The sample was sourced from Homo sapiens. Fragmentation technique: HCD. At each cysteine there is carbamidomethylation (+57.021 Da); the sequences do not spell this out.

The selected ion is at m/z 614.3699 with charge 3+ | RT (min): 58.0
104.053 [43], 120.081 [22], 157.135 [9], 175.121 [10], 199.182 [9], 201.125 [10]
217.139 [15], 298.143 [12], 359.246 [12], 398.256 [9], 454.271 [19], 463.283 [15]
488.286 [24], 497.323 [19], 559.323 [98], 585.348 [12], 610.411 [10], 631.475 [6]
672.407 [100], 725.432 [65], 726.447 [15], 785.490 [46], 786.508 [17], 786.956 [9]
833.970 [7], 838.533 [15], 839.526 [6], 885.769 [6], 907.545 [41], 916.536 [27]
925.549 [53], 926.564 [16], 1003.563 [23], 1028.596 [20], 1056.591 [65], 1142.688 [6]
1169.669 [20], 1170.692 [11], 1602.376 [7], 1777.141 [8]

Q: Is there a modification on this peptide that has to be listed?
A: No.

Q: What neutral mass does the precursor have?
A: 1840.088 Da, where the mass equals 3 times (m/z − 1.00728).

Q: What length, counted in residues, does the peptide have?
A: 16 residues.

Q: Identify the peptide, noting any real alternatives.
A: KIRVIDISMILAEAIR - 99%

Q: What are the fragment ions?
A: 175.121 is y1 | 359.246 is y3 | 488.286 is y4 | 559.323 is y5 | 672.407 is y6 | 785.490 is y7 | 916.536 is y8 | 1003.563 is y9 | 201.125 is int(IS) | 104.053 is imm(M)

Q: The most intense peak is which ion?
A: Peak m/z 672.407 -> y6: the last 6 residues (LAEAIR), charge 1+.

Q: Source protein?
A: Ribose-phosphate pyrophosphokinase 3 (PRPS1L1, P21108), residues 286 to 301.